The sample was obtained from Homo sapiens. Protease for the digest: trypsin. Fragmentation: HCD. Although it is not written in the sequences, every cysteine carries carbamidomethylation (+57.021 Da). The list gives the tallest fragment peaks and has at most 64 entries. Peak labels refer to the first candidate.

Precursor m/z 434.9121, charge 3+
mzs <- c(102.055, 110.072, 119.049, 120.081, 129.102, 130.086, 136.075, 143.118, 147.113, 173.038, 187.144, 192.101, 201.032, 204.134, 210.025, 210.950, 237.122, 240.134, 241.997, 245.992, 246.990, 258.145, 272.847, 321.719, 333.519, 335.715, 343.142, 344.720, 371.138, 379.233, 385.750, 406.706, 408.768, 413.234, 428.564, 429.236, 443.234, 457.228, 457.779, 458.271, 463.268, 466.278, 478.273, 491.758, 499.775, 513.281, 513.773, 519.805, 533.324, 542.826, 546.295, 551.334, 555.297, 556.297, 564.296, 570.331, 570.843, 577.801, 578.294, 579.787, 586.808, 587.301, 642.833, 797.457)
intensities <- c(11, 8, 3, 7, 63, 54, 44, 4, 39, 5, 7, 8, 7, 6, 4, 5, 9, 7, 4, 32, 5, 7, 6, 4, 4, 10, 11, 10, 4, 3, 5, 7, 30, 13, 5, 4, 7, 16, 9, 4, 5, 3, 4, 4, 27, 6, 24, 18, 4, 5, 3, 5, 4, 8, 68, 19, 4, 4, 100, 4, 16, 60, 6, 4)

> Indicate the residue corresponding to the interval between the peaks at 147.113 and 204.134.
They sit 57.021 apart, and that matches glycine (G) (residue mass 57.021).

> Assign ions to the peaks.
mz,ion
147.113,y1
204.134,y2
570.331,y6
797.457,y8
463.268,y9++
519.805,y10++
129.102,y1-H2O
130.086,y1-NH3
258.145,y3-NH3
237.122,a2
429.236,parent-NH3+++
136.075,imm. Y

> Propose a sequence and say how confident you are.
{"YTLQARTPPAGK": "98%"}

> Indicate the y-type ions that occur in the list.
y1, y2, y6, y8, y9 and y10.

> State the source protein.
Contactin-2 (CNTN2, Q02246), residues 641 to 652.

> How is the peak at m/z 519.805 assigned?
The ion y10++ accounts for m/z 519.805: the last 10 residues (LQARTPPAGK), charge 2+.